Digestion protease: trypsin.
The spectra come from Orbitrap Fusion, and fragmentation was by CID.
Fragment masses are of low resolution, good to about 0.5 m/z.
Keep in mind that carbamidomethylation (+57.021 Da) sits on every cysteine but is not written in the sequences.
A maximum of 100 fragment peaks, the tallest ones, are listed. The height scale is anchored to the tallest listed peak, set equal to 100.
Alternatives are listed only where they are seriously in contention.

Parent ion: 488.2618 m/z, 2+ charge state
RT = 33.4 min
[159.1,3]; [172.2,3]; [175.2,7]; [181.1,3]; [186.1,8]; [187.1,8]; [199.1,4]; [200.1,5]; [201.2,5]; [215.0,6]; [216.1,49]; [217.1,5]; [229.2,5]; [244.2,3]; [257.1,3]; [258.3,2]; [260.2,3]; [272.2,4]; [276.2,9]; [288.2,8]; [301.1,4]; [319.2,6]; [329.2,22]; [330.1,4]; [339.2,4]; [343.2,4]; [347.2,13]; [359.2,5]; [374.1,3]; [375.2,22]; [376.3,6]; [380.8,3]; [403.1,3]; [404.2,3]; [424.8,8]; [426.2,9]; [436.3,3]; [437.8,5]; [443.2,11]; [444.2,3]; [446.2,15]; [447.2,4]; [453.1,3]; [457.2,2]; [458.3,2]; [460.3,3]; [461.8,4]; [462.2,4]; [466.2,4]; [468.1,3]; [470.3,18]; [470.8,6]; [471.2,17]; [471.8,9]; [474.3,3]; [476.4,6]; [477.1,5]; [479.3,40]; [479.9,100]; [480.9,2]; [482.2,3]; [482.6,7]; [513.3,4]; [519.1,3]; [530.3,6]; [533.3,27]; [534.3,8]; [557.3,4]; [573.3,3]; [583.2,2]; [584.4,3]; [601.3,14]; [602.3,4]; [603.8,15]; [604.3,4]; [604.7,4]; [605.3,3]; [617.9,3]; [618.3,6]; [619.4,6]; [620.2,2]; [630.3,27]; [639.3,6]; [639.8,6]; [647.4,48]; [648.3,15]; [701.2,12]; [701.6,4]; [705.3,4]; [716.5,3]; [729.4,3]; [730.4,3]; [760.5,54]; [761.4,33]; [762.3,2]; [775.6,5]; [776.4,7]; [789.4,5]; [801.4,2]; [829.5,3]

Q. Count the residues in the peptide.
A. The peptide has 9 residues.

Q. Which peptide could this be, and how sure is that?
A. TNLNSASLR, probability 99%

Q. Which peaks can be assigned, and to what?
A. 760.5: y7; 216.1: b2; 647.4: y6; 479.3: precursor-H2O++; 761.4: y7 M+1; 533.3: y5; 630.3: y6-NH3; 375.2: y3; 329.2: b3; 648.3: y6 M+1; 446.2: y4; 601.3: b6; 443.2: b4; 426.2: b4-NH3; 534.3: y5 M+1; 288.2: y2; 175.2: y1; 376.3: y3 M+1; 530.3: b5; 199.1: b2-NH3; 602.3: b6 M+1; 447.2: y4 M+1; 444.2: b4 M+1; 801.4: b8